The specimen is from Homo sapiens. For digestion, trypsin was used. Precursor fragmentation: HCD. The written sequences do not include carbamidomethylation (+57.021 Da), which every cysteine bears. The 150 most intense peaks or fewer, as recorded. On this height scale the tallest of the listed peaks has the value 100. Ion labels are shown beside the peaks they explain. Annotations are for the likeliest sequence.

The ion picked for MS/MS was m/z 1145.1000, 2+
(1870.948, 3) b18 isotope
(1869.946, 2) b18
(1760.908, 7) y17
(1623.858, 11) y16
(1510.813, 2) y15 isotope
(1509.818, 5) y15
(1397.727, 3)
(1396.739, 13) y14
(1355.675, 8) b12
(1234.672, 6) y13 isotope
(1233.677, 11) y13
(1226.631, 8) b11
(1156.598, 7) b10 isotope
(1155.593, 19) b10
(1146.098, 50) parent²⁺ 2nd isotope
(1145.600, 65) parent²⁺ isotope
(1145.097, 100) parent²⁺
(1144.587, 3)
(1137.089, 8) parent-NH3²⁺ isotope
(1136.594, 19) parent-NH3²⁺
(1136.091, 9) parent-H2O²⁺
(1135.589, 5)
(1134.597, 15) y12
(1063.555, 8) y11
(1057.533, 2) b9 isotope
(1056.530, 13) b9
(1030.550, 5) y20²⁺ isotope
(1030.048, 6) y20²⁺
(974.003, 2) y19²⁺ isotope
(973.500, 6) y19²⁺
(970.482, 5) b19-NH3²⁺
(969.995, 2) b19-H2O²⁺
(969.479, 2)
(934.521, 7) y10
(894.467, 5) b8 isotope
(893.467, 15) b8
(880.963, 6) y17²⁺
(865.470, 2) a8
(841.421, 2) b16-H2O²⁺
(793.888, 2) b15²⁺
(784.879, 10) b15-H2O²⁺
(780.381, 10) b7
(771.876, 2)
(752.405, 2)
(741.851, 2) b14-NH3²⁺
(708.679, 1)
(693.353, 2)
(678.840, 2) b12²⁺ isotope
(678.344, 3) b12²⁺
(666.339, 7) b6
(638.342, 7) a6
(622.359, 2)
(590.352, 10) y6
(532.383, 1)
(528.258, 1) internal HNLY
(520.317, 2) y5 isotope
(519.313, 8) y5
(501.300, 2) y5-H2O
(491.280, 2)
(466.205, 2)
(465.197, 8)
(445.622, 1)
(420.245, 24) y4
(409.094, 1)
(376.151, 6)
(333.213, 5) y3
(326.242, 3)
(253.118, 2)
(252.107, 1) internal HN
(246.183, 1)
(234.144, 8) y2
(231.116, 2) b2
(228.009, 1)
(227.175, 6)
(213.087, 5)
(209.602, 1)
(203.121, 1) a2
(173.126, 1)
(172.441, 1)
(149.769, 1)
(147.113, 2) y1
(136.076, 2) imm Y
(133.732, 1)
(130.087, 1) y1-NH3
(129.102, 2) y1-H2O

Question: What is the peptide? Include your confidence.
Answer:
1. VMLGQHNLYVAESGSLAVSVSK (prob. 99%)

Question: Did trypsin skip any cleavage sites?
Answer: None were missed.

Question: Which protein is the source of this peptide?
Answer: Chymotrypsin-like elastase family member 2B (CELA2B, P08218), residues 83 to 104.

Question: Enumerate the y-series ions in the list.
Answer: y1, y2, y3, y4, y5, y6, y10, y11, y12, y13, y14, y15, y16, y17, y19 and y20.

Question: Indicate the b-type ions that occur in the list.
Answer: b2, b6, b7, b8, b9, b10, b11, b12, b15 and b18.